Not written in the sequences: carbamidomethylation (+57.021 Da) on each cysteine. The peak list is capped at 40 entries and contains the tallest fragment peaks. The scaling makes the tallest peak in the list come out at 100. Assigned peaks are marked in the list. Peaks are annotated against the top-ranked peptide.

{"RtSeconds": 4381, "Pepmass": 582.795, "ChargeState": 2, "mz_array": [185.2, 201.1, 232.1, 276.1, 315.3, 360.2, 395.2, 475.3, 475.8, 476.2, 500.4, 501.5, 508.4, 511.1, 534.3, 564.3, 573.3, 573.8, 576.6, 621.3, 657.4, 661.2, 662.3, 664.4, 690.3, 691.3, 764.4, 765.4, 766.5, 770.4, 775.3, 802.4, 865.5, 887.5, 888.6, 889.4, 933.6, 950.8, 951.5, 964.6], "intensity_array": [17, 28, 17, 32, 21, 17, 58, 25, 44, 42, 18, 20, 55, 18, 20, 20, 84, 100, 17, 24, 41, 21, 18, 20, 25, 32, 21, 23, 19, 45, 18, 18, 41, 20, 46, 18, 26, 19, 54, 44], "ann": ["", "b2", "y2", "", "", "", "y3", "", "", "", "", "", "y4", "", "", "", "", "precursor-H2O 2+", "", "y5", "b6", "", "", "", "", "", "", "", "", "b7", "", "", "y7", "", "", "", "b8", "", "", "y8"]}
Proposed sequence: AEVDEIIYGR
Match confidence: firm
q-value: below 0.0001 | Neutral mass: 1163.575 Da | Residues whose order the peaks leave open: A1-E2, D4-E5, G9-R10

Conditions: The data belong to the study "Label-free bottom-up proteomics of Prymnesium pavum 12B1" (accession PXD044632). Sample species: Prymnesium parvum. Sample conditions: strain: 12B1; material: lyophilized cell pellet; extract: tryptic peptides (urea/SDS lysate). Proteins were proteolysed with trypsin. Spectra were recorded on Orbitrap Fusion using CID fragmentation. Fragments were measured at unit resolution, so match them within 0.5 m/z.